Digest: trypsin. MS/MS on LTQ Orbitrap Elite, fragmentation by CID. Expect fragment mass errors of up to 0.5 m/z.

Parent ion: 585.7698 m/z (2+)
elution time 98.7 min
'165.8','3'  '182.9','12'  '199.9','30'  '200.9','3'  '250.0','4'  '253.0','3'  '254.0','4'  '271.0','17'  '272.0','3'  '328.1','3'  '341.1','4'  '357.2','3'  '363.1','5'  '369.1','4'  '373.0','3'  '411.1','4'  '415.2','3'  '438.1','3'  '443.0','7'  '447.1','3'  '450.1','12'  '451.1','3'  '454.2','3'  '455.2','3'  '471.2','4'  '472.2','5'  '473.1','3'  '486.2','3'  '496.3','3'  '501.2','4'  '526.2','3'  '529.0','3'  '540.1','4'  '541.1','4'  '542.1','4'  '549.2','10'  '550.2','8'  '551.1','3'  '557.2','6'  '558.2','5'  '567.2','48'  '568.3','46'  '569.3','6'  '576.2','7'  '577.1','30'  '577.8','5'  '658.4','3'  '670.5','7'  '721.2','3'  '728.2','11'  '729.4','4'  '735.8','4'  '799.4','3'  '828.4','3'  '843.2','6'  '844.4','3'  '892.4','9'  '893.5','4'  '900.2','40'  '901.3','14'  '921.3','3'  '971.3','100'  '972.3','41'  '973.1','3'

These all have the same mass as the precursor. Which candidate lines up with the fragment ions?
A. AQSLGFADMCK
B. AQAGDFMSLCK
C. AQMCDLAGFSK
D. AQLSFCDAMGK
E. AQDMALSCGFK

Best fit: B

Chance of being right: 99%
Fragment annotation: 182.9 is b2-NH3+ | 199.9 is b2+ | 250.0 is y2+ | 253.0 is b3-H2O+ | 254.0 is b3-NH3+ | 271.0 is b3+ | 328.1 is b4+ | 363.1 is y3+ | 443.0 is b5+ | 450.1 is y4+ | 451.1 is y4+ M+1 | 721.2 is b7+ | 728.2 is y6+ | 843.2 is y7+ | 844.4 is y7+ M+1 | 900.2 is y8+ | 901.3 is y8+ M+1 | 921.3 is b9+ | 971.3 is y9+ | 972.3 is y9+ M+1